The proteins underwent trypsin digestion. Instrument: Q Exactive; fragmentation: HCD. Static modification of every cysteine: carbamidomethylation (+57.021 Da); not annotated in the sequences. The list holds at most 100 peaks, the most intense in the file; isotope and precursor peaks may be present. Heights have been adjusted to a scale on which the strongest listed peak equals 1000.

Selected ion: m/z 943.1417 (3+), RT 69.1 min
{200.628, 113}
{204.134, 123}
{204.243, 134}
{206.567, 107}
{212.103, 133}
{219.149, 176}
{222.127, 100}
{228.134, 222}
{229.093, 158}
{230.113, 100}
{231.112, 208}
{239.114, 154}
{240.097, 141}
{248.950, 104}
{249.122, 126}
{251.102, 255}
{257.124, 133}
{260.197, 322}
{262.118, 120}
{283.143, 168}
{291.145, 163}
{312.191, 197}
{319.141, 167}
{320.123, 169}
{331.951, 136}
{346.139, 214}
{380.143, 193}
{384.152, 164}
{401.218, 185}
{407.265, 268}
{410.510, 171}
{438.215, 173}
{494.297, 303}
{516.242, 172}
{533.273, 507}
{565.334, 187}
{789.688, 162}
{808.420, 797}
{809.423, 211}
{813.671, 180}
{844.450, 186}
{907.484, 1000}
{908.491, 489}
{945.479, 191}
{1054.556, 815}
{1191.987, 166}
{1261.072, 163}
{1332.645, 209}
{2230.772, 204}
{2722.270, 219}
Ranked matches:
  LGFTNPLTQQFFTDYFVENASFLK (90%)
PTMs: none
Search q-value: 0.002
Precursor neutral mass: 2826.403 Da
Order not shown by the fragments: L1-N5, P6-T8, Q9-T13, D14-Y15, E18-N19, L23-K24
Peak annotations: 204.134: y3^2+, 212.103: internal NP, 230.113: internal TQ, 231.112: internal FT-H2O, 249.122: internal FT, 257.124: internal QQ, 260.197: y2, 312.191: internal PLT, 380.143: internal TDY, 401.218: b4-H2O, 407.265: y3, 494.297: y4, 516.242: b5-NH3, 533.273: b5, 565.334: y5, 808.420: y7, 809.423: y7 iso1, 844.450: b8, 907.484: y8, 908.491: y8 iso1, 1054.556: y9, 1332.645: y11